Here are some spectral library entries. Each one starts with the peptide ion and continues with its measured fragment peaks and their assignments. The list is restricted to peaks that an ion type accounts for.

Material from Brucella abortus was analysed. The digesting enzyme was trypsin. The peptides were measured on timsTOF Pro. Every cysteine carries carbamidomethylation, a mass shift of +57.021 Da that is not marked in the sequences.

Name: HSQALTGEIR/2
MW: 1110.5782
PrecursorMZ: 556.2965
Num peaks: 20
225.098 213 b2
271.179 62 y2-NH3
288.202 262 y2
353.157 198 b3
424.190 75 b4
474.270 129 y4
509.284 95 a5
519.274 88 b5-H2O
520.249 85 b5-NH3
537.284 138 b5
547.293 873 precursor-H2O^2
575.319 496 y5
638.334 59 b6
688.400 321 y6
759.436 193 y7
824.390 174 b8
887.495 999 y8
956.529 118 y9-H2O
957.488 70 y9-NH3
974.528 667 y9
Posterior probability: 0.99